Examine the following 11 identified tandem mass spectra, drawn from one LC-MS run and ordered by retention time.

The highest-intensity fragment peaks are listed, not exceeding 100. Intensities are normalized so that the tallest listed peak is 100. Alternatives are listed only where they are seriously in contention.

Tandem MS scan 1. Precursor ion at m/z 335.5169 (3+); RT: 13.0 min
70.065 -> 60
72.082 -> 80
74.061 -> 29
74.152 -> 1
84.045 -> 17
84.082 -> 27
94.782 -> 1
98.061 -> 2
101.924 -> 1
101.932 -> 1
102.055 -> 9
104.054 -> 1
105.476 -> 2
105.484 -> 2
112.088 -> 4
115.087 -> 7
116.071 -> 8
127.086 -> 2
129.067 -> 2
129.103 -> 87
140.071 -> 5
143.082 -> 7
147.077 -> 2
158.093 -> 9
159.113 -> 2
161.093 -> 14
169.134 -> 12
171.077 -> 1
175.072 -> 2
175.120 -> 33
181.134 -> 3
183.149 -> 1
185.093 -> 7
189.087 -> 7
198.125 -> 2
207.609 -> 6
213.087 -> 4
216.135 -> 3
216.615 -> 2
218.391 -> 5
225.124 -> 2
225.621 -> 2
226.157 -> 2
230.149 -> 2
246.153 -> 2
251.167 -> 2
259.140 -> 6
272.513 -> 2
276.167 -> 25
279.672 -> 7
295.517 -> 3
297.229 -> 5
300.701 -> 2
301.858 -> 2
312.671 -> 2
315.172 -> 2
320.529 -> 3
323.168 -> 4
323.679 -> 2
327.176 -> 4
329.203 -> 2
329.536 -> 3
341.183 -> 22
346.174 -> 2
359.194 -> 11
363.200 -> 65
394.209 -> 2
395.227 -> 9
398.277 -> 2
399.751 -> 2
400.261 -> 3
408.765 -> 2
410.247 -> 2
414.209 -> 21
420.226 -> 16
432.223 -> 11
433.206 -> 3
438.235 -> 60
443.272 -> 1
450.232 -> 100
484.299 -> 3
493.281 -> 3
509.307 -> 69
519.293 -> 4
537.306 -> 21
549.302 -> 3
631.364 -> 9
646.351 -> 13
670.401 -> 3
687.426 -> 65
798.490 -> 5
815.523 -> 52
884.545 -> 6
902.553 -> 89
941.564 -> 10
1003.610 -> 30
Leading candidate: ETKPVSSTR
Confidence: 99%
Annotation: 175.12 (y1+), 276.17 (y2+), 363.20 (y3+), 450.23 (y4+), 225.62 (y4++), 549.30 (y5+), 646.35 (y6+), 323.68 (y6++), 359.19 (b3+), 158.09 (y1-NH3+), 259.14 (y2-NH3+), 346.17 (y3-NH3+), 432.22 (y4-H2O+), 433.21 (y4-NH3+), 216.62 (y4-H2O++), 213.09 (b2-H2O+), 341.18 (b3-H2O+), 438.24 (b4-H2O+), 537.31 (b5-H2O+), 312.67 (b6-H2O++), 102.06 (a1+), 147.08 (SS-CO internal), 161.09 (ST-CO internal), 171.08 (ST-H2O internal), 175.07 (SS internal), 189.09 (ST internal), 226.16 (KP internal), 230.15 (TK internal), 70.07 (P immonium), 72.08 (V immonium), 74.06 (T immonium), 84.05 (E-H2O immonium), 84.08 (K-NH3 immonium), 112.09 (R-NH3 immonium)

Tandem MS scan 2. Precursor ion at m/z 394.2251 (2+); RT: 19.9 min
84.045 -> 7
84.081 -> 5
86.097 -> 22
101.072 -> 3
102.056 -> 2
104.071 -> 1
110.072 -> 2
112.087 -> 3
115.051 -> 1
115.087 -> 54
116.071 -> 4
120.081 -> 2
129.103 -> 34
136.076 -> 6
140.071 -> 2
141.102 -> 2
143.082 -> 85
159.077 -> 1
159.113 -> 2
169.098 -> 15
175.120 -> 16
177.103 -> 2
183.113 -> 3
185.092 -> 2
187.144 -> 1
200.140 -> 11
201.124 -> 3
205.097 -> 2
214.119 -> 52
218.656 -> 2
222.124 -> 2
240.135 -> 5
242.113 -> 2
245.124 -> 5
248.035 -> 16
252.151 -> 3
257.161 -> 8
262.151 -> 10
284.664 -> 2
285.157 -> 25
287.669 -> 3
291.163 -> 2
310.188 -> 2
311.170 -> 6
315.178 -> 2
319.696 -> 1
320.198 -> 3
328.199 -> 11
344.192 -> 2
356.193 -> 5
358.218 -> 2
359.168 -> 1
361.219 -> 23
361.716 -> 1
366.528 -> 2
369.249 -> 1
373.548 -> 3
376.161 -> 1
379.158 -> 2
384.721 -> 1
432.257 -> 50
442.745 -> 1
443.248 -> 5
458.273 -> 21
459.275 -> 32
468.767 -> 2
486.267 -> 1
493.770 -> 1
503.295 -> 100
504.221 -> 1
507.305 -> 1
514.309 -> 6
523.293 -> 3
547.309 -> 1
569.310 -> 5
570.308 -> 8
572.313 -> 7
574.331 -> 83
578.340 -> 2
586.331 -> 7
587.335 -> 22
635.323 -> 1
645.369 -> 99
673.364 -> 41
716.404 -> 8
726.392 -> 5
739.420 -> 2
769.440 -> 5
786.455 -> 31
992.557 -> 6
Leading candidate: AAAAAAVSR
Confidence: 99%
Annotation: 175.12 (y1+), 262.15 (y2+), 361.22 (y3+), 432.26 (y4+), 503.30 (y5+), 252.15 (y5++), 574.33 (y6+), 287.67 (y6++), 645.37 (y7+), 716.40 (y8+), 143.08 (b2+), 214.12 (b3+), 285.16 (b4+), 356.19 (b5+), 245.12 (y2-NH3+), 344.19 (y3-NH3+), 486.27 (y5-NH3+), 115.09 (a2+), 257.16 (a4+), 328.20 (a5+), 112.09 (R-NH3 immonium)

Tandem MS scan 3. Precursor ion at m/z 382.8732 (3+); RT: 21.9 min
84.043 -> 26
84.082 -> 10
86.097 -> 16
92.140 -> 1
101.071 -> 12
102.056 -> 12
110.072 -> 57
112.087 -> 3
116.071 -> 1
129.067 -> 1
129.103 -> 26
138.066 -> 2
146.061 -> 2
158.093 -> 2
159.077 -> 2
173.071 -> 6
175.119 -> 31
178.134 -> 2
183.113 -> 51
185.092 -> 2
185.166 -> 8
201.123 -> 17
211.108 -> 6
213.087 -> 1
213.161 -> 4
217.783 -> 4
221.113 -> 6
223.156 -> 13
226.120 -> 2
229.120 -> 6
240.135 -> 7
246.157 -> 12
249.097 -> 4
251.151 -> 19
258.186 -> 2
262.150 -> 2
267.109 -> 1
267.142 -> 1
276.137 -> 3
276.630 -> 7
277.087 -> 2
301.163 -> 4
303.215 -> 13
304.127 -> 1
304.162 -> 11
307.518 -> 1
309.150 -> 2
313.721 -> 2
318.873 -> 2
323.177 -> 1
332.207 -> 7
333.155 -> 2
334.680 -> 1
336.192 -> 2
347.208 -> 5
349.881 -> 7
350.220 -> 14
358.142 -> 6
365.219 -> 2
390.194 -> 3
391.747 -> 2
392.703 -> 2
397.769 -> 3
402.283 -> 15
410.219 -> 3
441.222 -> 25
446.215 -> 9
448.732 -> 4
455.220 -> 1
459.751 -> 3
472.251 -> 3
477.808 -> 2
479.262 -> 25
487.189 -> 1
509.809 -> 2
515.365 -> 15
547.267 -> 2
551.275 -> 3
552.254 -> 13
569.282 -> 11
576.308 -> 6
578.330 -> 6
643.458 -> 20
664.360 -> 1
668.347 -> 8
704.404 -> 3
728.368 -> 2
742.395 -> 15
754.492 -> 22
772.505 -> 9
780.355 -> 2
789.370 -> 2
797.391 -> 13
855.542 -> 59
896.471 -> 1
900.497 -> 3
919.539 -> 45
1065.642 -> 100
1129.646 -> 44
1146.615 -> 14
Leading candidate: HLVEVQHER
Confidence: 99%
Annotation: 175.12 (y1+), 304.16 (y2+), 441.22 (y3+), 221.11 (y3++), 569.28 (y4+), 668.35 (y5+), 334.68 (y5++), 797.39 (y6+), 896.47 (y7+), 448.73 (y7++), 251.15 (b2+), 350.22 (b3+), 479.26 (b4+), 240.14 (b4++), 578.33 (b5+), 158.09 (y1-NH3+), 551.28 (y4-H2O+), 552.25 (y4-NH3+), 276.14 (y4-H2O++), 276.63 (y4-NH3++), 780.36 (y6-NH3+), 390.19 (y6-H2O++), 332.21 (b3-H2O+), 223.16 (a2+), 84.04 (E-H2O immonium), 86.10 (L/I immonium), 101.07 (Q immonium), 102.06 (E immonium), 110.07 (H immonium), 112.09 (R-NH3 immonium)
Further peaks fit a co-eluting peptide: EVM[Oxidation]EKLVKR/3 at m/z 383.22, with 229.12 (b2+), 303.22 (y2+), 402.28 (y3+), 515.37 (y4+), 643.46 (y5+), 772.51 (y6+), 919.54 (y7+)

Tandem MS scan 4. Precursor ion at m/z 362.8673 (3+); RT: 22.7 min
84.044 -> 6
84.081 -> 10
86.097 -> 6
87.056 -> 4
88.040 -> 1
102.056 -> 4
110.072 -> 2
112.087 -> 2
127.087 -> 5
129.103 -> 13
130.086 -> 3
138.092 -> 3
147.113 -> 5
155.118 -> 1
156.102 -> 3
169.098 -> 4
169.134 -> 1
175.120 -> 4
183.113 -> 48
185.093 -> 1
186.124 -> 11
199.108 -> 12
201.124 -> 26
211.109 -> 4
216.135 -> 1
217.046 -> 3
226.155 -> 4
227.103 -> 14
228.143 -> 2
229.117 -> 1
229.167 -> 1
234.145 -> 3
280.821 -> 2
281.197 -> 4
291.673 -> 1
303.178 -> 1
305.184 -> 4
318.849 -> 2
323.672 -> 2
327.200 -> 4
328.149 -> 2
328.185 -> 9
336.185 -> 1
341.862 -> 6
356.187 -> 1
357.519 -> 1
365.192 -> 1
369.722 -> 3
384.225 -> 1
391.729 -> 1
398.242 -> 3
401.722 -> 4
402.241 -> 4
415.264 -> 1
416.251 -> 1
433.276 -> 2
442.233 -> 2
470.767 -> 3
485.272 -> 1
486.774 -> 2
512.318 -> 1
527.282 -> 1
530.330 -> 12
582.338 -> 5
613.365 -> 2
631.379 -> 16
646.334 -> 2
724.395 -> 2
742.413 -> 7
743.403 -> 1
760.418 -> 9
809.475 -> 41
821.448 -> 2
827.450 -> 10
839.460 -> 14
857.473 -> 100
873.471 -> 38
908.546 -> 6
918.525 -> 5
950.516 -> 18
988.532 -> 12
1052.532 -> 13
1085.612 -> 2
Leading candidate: NVARPM[Oxidation]VQR
Confidence: 90%
Annotation: 175.12 (y1+), 303.18 (y2+), 402.24 (y3+), 646.33 (y5+), 323.67 (y5++), 401.72 (y6++), 873.47 (y7+), 486.77 (y8++), 582.34 (y5-CH4SO+), 291.67 (y5-CH4SO++), 369.72 (y6-CH4SO++), 809.48 (y7-CH4SO+), 908.55 (y8-CH4SO+), 87.06 (a1+), 186.12 (a2+), 84.04 (Q-NH3 immonium), 112.09 (R-NH3 immonium)

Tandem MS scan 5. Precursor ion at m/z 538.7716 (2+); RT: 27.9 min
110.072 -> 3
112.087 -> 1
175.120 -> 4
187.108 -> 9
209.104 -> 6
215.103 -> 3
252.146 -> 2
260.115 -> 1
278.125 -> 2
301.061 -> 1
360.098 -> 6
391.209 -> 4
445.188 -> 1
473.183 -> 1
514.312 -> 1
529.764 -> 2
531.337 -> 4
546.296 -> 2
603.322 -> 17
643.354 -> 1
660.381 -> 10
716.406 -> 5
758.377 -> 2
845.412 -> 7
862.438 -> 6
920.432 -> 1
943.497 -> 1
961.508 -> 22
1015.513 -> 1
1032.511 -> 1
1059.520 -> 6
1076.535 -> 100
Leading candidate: DVSDEVRTR
Confidence: 99%
Annotation: 175.12 (y1+), 531.34 (y4+), 660.38 (y5+), 862.44 (y7+), 961.51 (y8+), 215.10 (b2+), 514.31 (y4-NH3+), 643.35 (y5-NH3+), 758.38 (y6-NH3+), 845.41 (y7-NH3+), 943.50 (y8-H2O+), 187.11 (a2+), 529.76 (parent-H2O++), 1076.54 (parent+), 112.09 (R-NH3 immonium)

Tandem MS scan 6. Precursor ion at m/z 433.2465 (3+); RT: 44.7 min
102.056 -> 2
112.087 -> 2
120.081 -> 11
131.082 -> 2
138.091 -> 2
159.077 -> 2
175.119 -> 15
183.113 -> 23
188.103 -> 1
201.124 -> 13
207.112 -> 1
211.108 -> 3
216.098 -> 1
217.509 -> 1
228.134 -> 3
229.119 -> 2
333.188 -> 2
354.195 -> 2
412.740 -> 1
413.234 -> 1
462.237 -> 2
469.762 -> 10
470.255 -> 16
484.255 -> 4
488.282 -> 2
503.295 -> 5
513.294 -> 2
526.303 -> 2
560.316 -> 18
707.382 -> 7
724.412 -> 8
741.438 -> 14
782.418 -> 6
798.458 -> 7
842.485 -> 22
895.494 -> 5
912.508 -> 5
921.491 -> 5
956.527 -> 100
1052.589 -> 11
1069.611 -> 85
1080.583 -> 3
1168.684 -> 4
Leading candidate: EVINTPRVVDR
Confidence: 99%
Annotation: 175.12 (y1+), 488.28 (y4+), 741.44 (y6+), 842.49 (y7+), 956.53 (y8+), 1069.61 (y9+), 1168.68 (y10+), 229.12 (b2+), 724.41 (y6-NH3+), 412.74 (y7-H2O++), 413.23 (y7-NH3++), 469.76 (y8-H2O++), 470.26 (y8-NH3++), 1052.59 (y9-NH3+), 526.30 (y9-H2O++), 211.11 (b2-H2O+), 102.06 (a1+), 201.12 (a2+), 188.10 (NT-CO internal), 216.10 (NT internal), 228.13 (IN internal), 112.09 (R-NH3 immonium)
Further peaks fit a co-eluting peptide: ASFGGLASR/2 at m/z 433.23, with 159.08 (b2+), 333.19 (y3+), 503.30 (y5+), 560.32 (y6+), 707.38 (y7+)

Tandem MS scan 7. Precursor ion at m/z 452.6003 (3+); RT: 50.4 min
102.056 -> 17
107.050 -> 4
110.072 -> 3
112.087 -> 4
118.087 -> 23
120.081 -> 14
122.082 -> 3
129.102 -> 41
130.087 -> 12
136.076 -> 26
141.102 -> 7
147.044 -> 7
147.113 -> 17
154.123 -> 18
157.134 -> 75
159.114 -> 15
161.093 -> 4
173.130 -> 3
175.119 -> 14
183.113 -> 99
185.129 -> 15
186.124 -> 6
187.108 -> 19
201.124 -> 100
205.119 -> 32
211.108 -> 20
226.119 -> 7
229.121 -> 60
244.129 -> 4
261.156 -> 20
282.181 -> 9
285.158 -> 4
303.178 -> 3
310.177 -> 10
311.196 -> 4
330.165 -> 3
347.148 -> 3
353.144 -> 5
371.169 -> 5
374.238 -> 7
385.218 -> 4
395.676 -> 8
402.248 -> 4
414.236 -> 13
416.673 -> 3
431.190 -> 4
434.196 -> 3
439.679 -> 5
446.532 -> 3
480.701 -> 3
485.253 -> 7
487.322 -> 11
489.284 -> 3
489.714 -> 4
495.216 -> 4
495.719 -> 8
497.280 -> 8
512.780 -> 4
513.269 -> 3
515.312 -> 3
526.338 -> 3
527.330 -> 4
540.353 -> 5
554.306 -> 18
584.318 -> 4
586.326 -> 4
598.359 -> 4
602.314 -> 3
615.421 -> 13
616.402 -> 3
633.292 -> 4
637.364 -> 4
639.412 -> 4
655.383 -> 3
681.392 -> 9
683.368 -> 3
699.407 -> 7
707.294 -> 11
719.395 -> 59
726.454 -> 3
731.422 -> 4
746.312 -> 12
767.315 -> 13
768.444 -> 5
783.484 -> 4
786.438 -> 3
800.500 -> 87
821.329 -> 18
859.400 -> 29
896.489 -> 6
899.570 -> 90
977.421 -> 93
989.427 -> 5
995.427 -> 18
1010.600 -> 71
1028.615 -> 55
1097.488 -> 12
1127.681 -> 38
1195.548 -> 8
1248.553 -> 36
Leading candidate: EVVEVGQKLINK
Confidence: 99%
Annotation: 147.11 (y1+), 261.16 (y2+), 374.24 (y3+), 487.32 (y4+), 615.42 (y5+), 800.50 (y7+), 899.57 (y8+), 1028.62 (y9+), 1127.68 (y10+), 229.12 (b2+), 129.10 (y1-H2O+), 130.09 (y1-NH3+), 244.13 (y2-NH3+), 726.45 (y6-NH3+), 1010.60 (y9-H2O+), 211.11 (b2-H2O+), 310.18 (b3-H2O+), 102.06 (a1+), 201.12 (a2+), 285.16 (VGQ internal)

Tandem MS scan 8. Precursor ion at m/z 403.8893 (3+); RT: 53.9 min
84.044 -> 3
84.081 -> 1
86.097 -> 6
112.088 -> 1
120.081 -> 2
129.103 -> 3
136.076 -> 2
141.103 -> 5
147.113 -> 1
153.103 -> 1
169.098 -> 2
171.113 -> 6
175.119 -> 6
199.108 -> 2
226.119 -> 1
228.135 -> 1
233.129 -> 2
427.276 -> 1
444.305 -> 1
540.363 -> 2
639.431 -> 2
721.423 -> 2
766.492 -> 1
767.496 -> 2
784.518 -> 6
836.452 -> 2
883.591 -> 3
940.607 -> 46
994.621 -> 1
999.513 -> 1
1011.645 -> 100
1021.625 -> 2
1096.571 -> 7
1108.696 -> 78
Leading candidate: LPYDGEFIKK
Confidence: 90%
Annotation: 147.11 (y1+), 721.42 (y6+), 836.45 (y7+), 999.51 (y8+), 1096.57 (y9+), 129.10 (y1-H2O+), 84.04 (E-H2O immonium), 84.08 (K-NH3 immonium), 86.10 (L/I immonium), 120.08 (F immonium), 136.08 (Y immonium)
Further peaks fit a co-eluting peptide: TPAGVQVILRR/3 at m/z 403.92, with 175.12 (y1+), 199.11 (b2+), 444.31 (y3+), 784.52 (y6+), 883.59 (y7+), 940.61 (y8+), 1011.65 (y9+), 1108.70 (y10+)

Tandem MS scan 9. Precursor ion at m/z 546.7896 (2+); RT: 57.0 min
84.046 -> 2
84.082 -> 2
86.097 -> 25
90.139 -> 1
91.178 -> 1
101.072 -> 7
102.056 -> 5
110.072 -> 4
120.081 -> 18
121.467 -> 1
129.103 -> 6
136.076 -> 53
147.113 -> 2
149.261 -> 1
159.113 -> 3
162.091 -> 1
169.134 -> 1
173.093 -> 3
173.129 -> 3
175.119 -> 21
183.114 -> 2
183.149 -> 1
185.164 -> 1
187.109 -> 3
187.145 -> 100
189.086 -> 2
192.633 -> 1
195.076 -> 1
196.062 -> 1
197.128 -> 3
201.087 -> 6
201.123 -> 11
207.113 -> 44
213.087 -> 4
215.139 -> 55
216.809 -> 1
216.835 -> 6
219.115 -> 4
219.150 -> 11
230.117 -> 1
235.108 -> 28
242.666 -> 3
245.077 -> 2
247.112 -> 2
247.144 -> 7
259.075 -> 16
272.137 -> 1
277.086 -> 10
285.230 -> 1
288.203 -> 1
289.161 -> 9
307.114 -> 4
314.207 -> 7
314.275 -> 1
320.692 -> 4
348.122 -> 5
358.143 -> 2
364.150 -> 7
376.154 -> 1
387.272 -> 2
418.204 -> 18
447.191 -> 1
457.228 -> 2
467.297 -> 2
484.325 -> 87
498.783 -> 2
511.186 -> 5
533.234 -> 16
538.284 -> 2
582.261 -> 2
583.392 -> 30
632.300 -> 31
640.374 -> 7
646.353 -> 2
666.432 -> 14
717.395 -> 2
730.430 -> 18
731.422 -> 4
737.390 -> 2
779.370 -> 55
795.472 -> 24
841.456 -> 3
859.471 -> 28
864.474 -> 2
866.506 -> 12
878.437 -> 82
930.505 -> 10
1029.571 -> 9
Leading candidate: TIVFVDENR
Confidence: 99%
Annotation: 175.12 (y1+), 289.16 (y2+), 418.20 (y3+), 533.23 (y4+), 632.30 (y5+), 779.37 (y6+), 878.44 (y7+), 215.14 (b2+), 314.21 (b3+), 272.14 (y2-NH3+), 197.13 (b2-H2O+), 187.15 (a2+), 219.15 (VF-CO internal), 245.08 (DE internal), 247.14 (VF internal), 84.05 (E-H2O immonium), 86.10 (L/I immonium), 102.06 (E immonium), 120.08 (F immonium)
Further peaks fit a co-eluting peptide: YAEM[Oxidation]VPVLR/2 at m/z 547.29, with 235.11 (b2+), 288.20 (y2+), 364.15 (b3+), 387.27 (y3+), 484.33 (y4+), 511.19 (b4+), 583.39 (y5+), 730.43 (y6+), 859.47 (y7+), 930.51 (y8+)

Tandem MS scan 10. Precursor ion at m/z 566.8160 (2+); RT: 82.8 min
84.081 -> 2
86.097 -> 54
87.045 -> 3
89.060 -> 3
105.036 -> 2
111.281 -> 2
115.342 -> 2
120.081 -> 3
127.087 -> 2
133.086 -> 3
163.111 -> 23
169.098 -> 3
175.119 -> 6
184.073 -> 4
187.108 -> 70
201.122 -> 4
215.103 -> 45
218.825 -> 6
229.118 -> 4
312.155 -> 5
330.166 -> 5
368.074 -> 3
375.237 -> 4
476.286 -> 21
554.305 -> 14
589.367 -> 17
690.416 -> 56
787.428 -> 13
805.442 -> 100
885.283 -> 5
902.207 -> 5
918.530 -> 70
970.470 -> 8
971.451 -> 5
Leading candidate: DVIDTLTSLR
Confidence: 99%
Annotation: 175.12 (y1+), 375.24 (y3+), 476.29 (y4+), 589.37 (y5+), 690.42 (y6+), 805.44 (y7+), 918.53 (y8+), 215.10 (b2+), 787.43 (y7-H2O+), 187.11 (a2+), 201.12 (SL internal), 229.12 (ID internal), 312.16 (IDT-H2O internal), 330.17 (IDT internal), 86.10 (L/I immonium)

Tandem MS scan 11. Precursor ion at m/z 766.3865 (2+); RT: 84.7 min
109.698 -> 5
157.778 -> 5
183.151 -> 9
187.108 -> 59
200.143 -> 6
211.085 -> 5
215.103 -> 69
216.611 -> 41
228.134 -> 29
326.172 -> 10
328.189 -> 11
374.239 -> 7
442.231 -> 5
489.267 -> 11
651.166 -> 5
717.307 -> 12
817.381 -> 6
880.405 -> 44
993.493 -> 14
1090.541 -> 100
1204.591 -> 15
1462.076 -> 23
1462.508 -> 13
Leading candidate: DVINPLDFEDVQK
Confidence: 99%
Annotation: 374.24 (y3+), 489.27 (y4+), 880.41 (y7+), 993.49 (y8+), 1090.54 (y9+), 1204.59 (y10+), 215.10 (b2+), 328.19 (b3+), 442.23 (b4+), 187.11 (a2+), 228.13 (IN internal), 326.17 (PLD internal), 717.31 (PLDFED internal)

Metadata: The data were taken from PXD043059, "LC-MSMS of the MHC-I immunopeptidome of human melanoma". Sample species: Homo sapiens. No protease digestion was performed before the peptides were measured. Run on orbitrap.